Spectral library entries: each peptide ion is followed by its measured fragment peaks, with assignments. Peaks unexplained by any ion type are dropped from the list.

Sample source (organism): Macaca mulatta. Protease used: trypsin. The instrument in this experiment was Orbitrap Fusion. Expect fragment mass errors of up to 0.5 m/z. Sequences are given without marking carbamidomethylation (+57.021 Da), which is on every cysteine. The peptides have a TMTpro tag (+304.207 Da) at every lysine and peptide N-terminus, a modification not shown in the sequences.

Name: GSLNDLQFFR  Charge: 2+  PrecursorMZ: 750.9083
451.29 7 y3-H2O
562.37 6 b3
597.28 5 y4
676.34 8 b4
710.39 100 y5
741.98 19 parent-H2O 2+
791.43 95 b5
792.43 15 b5 M+1
825.39 6 y6
904.53 9 b6
939.47 4 y7
1032.56 17 b7
1139.59 4 y9
1179.57 5 b8
1326.65 6 b9
Est. probability: 99%

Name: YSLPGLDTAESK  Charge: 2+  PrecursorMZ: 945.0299
451.24 10 y1
468.21 19 b1
537.21 7 b2-H2O
538.30 14 y2
555.32 29 b2
556.18 9 b2 M+1
640.41 13 a3
650.37 26 b3-H2O or y3-NH3
667.45 10 y3
668.35 60 b3
669.41 25 b3 M+1
738.37 8 y4
839.47 34 y5
840.39 22 y5 M+1
935.92 15 parent-H2O 2+
954.48 11 y6
1050.48 24 b7 or y7-NH3
1067.50 5 y7
1107.45 5 y8-NH3
1221.62 100 y9
1421.74 18 y11
1422.76 19 y11 M+1
Est. probability: 99%

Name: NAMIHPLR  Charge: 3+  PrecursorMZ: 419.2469
175.12 2 y1
261.59 23 y4 2+
385.24 100 y3
386.20 21 y3 M+1
413.56 9 parent-H2O 3+
436.20 40 b5 2+
490.28 43 b2
491.21 8 b2 M+1
522.34 87 y4
523.22 27 y4 M+1
541.22 8 b7 2+
621.32 74 b3
622.28 24 b3 M+1
635.34 27 y5
636.32 12 y5 M+1
734.34 70 b4
735.33 31 b4 M+1
Est. probability: 98%